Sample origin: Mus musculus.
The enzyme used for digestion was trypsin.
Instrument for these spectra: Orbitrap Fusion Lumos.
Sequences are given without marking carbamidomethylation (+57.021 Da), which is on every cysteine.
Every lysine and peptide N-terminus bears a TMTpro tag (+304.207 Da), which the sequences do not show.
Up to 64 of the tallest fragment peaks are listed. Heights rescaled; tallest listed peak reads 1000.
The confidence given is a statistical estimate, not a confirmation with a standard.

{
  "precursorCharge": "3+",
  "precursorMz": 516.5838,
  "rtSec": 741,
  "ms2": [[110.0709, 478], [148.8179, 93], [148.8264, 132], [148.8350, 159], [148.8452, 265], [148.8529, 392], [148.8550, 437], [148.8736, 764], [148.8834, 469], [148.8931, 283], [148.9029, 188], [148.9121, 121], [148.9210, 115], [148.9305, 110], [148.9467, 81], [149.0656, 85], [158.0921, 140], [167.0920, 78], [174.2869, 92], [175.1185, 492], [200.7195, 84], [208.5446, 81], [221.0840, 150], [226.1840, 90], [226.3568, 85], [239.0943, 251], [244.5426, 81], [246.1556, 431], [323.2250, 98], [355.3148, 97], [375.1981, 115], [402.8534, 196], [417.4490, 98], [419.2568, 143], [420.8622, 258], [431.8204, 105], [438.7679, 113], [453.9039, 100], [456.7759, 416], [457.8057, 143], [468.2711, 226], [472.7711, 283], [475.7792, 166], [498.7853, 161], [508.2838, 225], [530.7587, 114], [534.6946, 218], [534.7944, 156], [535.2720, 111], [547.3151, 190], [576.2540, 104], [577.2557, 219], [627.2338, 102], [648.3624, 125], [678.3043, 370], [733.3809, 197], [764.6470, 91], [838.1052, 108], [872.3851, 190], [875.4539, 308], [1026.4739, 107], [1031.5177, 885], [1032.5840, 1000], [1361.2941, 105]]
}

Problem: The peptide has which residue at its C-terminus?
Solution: R = arginine.

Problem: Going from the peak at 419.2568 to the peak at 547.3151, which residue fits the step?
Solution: The residue mass of glutamine (Q) is 128.0586, which matches the gap of 128.0583.

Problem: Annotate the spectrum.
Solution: y1 (175.1185); Imm-H (110.0709); y2 (246.1556); y6 (678.3043); y5 (577.2557); b4 (733.3809); y8 (872.3851); b2 (547.3151); b1 (419.2568); y1-NH3 (158.0921); a3 (648.3624); y3 (375.1981)

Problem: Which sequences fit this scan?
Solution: NQEGHTSDEAR, 99%

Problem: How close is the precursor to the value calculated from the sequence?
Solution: Calculation gives m/z 516.5838, hence an error of -0.1 ppm.

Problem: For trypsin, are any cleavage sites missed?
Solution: Missed sites: 0.

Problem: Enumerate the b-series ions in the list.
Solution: b1, b2 and b4.

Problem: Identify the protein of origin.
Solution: NFX1-type zinc finger-containing protein 1 (Znfx1, Q8R151), residues 77 to 87.